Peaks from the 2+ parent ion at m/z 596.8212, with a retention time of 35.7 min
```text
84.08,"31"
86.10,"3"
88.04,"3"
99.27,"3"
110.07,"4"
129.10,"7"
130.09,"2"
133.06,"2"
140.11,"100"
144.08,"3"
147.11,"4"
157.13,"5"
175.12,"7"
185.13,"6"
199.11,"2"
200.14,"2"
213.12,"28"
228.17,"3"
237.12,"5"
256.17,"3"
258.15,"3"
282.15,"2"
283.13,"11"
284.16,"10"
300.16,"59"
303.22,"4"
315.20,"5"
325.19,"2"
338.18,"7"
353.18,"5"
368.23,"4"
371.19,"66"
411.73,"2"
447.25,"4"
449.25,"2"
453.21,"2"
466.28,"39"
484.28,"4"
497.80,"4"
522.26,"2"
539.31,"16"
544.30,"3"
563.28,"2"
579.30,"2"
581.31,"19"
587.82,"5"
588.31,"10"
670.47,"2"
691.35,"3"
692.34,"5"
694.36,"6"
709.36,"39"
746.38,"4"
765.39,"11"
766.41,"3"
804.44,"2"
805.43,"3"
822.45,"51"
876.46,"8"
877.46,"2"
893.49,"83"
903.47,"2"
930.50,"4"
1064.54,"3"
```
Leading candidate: DK[Propionyl]ALQDYRK
Estimated probability: 90%
Formula: C52H85N15O17 | Calculated monoisotopic mass: 1191.6248 Da | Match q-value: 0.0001 | From protein: 26S proteasome regulatory subunit 10B (PSMC6, P62333) | Position in protein: 6-14 | Taxon: Homo sapiens
Explained peaks: 893.49 y_7 | 371.19 b_3 | 300.16 b_2 | 822.45 y_6 | 466.28 y_3 | 709.36 y_5 | 84.08 Imm-K-NH3 | 581.31 y_4 | 539.31 y_8++ | 283.13 b_2-NH3 | 588.31 p-NH3++ | 876.46 y_7-NH3 | 129.10 y_1-H2O | 185.13 internal AL | 692.34 y_5-NH3 | 353.18 b_3-H2O | 157.13 internal AL-CO | 587.82 p-H2O++ | 447.25 y_7++ | 303.22 y_2 | 484.28 b_4 | 147.11 y_1 | 691.35 y_5-H2O | 86.10 Imm-L/I | 228.17 internal K[Propionyl]A-CO | 805.43 y_6-NH3 | 88.04 a_1 | 256.17 internal K[Propionyl]A | 804.44 y_6-H2O | 411.73 y_6++ | 282.15 b_2-H2O | 449.25 y_3-NH3 | 130.09 y_1-NH3

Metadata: Species of origin: Homo sapiens. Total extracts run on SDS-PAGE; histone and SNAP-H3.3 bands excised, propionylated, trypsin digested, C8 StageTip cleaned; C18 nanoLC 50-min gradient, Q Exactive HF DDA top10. Experimental condition: strain: U2OS; material: cells (histone gel bands from total extract). Proteolysis: trypsin. Setup: Q Exactive HF, HCD.